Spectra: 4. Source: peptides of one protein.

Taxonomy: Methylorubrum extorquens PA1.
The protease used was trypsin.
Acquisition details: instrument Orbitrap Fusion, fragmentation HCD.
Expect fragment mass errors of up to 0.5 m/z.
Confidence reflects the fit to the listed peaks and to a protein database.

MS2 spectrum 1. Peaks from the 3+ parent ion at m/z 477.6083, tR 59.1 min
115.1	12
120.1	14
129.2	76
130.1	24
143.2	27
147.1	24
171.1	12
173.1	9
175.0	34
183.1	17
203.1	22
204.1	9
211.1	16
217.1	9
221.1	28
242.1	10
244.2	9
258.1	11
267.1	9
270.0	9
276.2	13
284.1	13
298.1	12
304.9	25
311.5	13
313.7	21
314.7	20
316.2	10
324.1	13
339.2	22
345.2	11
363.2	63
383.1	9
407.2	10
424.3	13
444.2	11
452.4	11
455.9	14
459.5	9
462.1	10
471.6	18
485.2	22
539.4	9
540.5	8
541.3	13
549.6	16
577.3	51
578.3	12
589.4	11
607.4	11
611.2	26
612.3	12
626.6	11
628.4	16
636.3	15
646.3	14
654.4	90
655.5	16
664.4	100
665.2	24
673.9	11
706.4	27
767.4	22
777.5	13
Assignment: DSLKPILSTLSEK, very strong
Fragment ions: 129.2 (y_1-H2O), 147.1 (y_1), 175.0 (a_2), 203.1 (b_2), 276.2 (y_2), 316.2 (b_3), 345.2 (y_3-H2O), 363.2 (y_3), 444.2 (b_4), 541.3 (b_5), 577.3 (y_5), 578.3 (y_5 iso1), 654.4 (b_6), 655.5 (b_6 iso1), 664.4 (y_6), 665.2 (y_6 iso1), 777.5 (y_7)

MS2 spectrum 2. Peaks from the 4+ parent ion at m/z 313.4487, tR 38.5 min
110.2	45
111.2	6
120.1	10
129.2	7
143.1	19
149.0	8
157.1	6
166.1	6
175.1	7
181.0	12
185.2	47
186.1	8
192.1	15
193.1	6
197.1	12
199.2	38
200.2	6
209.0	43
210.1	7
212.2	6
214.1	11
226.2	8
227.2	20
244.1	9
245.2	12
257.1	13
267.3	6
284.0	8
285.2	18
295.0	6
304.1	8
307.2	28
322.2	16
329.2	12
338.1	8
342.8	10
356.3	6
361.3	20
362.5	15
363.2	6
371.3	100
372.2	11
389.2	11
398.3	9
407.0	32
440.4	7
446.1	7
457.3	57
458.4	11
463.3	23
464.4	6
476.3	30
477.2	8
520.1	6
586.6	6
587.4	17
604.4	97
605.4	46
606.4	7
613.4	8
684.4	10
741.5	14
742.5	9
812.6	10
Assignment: VILLAHFGRPK, very strong
Fragment ions: 110.2 (immonium H), 120.1 (immonium F), 185.2 (a_2), 226.2 (y_2-H2O), 227.2 (y_2-NH3), 244.1 (y_2), 371.3 (y_6++), 407.0 (y_7++), 457.3 (y_4), 458.4 (y_4 iso1), 463.3 (y_8++), 520.1 (y_9++), 604.4 (y_5), 605.4 (y_5 iso1), 741.5 (y_6), 812.6 (y_7)

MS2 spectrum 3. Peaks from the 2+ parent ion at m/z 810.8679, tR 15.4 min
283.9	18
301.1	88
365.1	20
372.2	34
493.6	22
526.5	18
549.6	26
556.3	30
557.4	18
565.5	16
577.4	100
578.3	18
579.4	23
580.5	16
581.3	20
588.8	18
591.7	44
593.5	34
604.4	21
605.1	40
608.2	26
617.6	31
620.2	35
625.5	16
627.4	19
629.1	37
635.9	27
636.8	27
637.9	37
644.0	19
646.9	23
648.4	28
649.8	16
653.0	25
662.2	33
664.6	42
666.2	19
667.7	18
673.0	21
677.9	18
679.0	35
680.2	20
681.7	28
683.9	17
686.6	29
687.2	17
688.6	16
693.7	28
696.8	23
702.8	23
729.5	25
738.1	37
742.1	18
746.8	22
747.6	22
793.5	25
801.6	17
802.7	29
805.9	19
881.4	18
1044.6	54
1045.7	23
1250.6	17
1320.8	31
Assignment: YHAGEEKNDPDFAK, very strong
Fragment ions: 301.1 (b_2), 365.1 (y_3), 372.2 (b_3), 577.4 (y_5), 578.3 (y_5 iso1), 625.5 (y_11++), 629.1 (b_11++), 687.2 (b_6), 738.1 (b_13++), 1044.6 (b_9), 1045.7 (b_9 iso1), 1320.8 (y_12)

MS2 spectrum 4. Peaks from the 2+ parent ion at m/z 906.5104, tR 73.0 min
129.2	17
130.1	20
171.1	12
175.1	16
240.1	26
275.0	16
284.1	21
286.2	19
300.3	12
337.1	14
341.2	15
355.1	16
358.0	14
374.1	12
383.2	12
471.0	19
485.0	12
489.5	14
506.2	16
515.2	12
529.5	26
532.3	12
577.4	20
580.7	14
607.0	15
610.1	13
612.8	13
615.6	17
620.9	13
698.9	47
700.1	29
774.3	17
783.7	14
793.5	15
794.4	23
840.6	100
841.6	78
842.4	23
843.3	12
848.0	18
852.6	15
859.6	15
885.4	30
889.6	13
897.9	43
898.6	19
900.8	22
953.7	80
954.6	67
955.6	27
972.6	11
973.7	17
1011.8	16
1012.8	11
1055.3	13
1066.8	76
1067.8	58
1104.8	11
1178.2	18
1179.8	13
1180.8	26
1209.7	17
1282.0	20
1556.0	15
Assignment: EKNC(cam)TIILPVDALVAR, very strong
Fragment ions: 175.1 (y_1), 240.1 (b_2-H2O), 355.1 (b_3-NH3), 515.2 (b_4-NH3), 529.5 (y_5), 532.3 (b_4), 840.6 (y_8), 859.6 (b_7), 897.9 (parent-H2O++), 953.7 (y_9), 972.6 (b_8), 1066.8 (y_10), 1067.8 (y_10 iso1), 1179.8 (y_11)

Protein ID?
Phosphoglycerate kinase (pgk, A9W5A7).

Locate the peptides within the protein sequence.
VILLAHFGRPK (56-66), DSLKPILSTLSEK (73-85), YHAGEEKNDPDFAK (121-134), EKNCTIILPVDALVAR (257-272).

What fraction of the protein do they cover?
Covered: 54 of 400 residues = 14%.